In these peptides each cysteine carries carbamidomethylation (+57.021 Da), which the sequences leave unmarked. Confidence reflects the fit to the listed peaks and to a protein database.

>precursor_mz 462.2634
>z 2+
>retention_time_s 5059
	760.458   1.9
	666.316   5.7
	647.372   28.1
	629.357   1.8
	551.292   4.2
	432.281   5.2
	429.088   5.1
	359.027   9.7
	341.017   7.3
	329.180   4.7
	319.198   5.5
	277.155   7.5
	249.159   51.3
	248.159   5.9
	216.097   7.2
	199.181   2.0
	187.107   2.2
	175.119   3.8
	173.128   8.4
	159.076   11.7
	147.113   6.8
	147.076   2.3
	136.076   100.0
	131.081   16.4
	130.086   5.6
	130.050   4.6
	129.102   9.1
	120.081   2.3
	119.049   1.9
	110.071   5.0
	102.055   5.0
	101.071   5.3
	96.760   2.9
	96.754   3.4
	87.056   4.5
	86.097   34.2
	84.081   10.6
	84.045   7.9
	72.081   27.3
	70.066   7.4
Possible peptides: {"YLSQLATK": "99%"}
Explained intensity: 68%
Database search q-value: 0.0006
Order not fixed by the main ion series: S3-Q4
Labelled peaks:
imm. Y	136.076
a2	249.159
imm. L/I	86.097
y6	647.372
imm. K-NH3	84.081
y1-H2O	129.102
imm. Q-NH3	84.045
b2	277.155
int(SQ)	216.097
y1	147.113
y2	248.159
y1-NH3	130.086
y3	319.198
imm. Q	101.071
y4	432.281
int(LSQ)	329.180
y7	760.458
y6-H2O	629.357

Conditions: Origin (species): Trichoplax sp. H2. Conditions of this sample: material: whole animals. Proteolysis: trypsin. Instrument: Q Exactive, HCD.